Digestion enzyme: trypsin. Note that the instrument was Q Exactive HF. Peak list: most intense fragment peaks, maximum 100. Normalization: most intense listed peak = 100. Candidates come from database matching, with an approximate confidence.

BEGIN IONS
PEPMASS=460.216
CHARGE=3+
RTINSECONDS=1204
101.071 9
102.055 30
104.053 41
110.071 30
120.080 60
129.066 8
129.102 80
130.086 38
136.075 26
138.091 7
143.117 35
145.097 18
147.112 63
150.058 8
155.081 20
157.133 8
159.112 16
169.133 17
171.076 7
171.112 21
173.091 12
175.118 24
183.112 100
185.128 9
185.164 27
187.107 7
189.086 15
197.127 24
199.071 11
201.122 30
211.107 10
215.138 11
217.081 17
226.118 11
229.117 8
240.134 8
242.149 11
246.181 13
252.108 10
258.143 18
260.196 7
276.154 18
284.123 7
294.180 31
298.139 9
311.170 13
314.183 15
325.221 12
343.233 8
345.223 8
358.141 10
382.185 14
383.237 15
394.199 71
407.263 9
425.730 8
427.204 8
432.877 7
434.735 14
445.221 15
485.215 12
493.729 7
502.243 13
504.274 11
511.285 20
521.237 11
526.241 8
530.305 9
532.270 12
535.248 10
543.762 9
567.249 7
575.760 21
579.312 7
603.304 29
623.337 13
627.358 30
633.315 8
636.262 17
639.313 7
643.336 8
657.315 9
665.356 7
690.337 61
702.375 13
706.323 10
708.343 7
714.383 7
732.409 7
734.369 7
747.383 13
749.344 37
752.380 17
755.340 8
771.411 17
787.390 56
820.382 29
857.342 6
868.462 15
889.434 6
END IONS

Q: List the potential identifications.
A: EVM(+15.99)NHESELFK (confident)

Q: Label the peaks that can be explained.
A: 129.102 y1-H2O | 147.112 y1 | 120.080 imm(F) | 104.053 imm(M) | 130.086 y1-NH3 | 294.180 y2 | 110.071 imm(H) | 201.122 a2 | 102.055 a1 | 575.760 y9(2+) | 752.380 y6 | 445.221 y7(2+) | 502.243 y8(2+) | 623.337 y5 | 358.141 b3-H2O | 211.107 b2-H2O | 543.762 y9-CH4SO(2+) | 407.263 y3 | 229.117 b2 | 734.369 y6-H2O | 493.729 y8-NH3(2+) | 567.249 y9-NH3(2+) | 889.434 y7

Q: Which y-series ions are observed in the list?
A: y1, y2, y3, y5, y6, y7, y8 and y9.

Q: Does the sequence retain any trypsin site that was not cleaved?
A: None.

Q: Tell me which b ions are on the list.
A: b2.

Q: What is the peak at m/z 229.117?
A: m/z 229.117 is labelled b2, which refers to the first 2 residues (EV), charge 1+.